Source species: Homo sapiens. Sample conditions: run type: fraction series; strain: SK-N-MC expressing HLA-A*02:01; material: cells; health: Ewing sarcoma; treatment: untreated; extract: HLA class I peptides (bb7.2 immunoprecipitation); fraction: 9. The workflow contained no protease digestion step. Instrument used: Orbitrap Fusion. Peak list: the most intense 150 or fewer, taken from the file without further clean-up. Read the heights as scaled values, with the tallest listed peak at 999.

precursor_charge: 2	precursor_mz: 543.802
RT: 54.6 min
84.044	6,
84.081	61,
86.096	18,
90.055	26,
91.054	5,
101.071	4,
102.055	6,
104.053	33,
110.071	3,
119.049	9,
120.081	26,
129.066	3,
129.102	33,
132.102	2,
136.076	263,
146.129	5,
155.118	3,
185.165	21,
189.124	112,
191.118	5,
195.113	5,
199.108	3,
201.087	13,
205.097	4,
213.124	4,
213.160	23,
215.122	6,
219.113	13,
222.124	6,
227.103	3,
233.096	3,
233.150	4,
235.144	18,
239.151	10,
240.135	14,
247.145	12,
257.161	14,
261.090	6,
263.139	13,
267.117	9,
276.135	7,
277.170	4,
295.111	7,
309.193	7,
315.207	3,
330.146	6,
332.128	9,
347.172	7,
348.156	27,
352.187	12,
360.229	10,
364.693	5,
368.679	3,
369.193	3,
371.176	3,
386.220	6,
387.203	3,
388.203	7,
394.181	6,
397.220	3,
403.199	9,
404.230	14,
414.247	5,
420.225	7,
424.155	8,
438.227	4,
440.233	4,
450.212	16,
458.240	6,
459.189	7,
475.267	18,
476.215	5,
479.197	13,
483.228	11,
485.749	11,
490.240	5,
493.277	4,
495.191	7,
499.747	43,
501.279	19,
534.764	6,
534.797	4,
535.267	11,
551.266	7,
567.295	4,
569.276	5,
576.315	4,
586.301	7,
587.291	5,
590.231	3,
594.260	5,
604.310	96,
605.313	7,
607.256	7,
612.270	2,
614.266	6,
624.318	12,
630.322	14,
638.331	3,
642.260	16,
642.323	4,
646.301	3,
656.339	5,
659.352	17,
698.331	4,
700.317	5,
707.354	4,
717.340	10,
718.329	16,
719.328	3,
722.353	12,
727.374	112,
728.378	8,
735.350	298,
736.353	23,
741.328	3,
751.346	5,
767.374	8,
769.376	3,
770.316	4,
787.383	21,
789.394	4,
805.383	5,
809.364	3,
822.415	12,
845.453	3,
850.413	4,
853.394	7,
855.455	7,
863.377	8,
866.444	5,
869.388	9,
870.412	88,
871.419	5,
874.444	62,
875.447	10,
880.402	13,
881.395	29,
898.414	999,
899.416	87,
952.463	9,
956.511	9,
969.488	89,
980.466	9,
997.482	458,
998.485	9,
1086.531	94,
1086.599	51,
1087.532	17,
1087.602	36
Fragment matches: 84.044 (immonium E-H2O), 86.096 (immonium L/I), 90.055 (y1), 102.055 (immonium E), 120.081 (immonium F), 185.165 (a2), 213.160 (b2), 360.229 (b3), 397.220 (y4-NH3), 414.247 (y4), 485.749 (y9-NH3 2+), 501.279 (y5), 534.797 (parent-H2O 2+), 630.322 (y6), 727.374 (y7), 728.378 (y7 13C), 874.444 (y8), 875.447 (y8 13C), 1086.599 (parent), 1087.602 (parent 13C)
Sequence: VLFPESPARA
Confidence: 0.90
Could also be: -
Modified residues: none
Chemical formula: C50H79N13O14
Theoretical neutral mass: 1085.5869 Da
Intensity explained: 11%
Cleavages seen: 6 of 9
Organism: Homo sapiens
Precursor neutral mass: 1085.589 Da
Residues the ladder does not order: V1-L2, P7-R9
Looks chimeric with: KQFAEMYVA (2+, m/z 543.77): 189.124 (y2), 257.161 (b2), 352.187 (y3), 404.230 (b3), 475.267 (b4), 483.228 (y4), 604.310 (b5), 612.270 (y5), 735.350 (b6), 898.414 (b7), 997.482 (b8)